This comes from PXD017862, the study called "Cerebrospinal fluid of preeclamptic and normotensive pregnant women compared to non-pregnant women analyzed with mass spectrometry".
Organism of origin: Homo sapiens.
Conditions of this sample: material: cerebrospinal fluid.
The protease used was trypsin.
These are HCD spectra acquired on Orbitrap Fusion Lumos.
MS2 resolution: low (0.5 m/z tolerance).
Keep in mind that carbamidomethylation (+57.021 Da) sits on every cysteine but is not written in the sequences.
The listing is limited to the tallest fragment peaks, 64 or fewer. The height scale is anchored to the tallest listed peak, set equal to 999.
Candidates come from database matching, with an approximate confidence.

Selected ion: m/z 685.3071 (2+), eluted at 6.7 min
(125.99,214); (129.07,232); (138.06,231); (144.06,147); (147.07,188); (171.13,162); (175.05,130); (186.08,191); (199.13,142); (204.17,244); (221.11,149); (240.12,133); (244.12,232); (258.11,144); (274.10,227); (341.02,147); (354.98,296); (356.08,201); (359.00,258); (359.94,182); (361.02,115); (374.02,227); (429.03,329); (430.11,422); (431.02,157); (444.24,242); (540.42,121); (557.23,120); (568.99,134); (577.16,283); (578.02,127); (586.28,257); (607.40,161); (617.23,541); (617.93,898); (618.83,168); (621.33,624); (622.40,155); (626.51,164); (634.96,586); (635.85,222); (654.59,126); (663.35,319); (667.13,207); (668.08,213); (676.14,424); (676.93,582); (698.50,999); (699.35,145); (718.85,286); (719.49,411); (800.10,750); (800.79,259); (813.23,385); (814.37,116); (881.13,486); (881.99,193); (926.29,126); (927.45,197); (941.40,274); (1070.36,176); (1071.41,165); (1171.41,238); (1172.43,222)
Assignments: 171.13 a2 | 175.05 y1 | 199.13 b2 | 429.03 b4 | 557.23 b5 | 568.99 y4 | 586.28 y9(2+) | 634.96 y10(2+) | 676.14 p-18(2+) | 698.50 y5 | 699.35 y5 M+1 | 813.23 y6 | 814.37 y6 M+1 | 941.40 y7 | 1070.36 y8 | 1171.41 y9 | 1172.43 y9 M+1
Peptide call: TPTEKDEYACR - 0.99
Matched intensity: 28%
Bonds covered: 8 of 10
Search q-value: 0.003
Protein: Beta-2-microglobulin (B2M, P61769)
Taxon: Homo sapiens
Observed mass: 1368.600 Da
Cleavage: one end was not made by the enzyme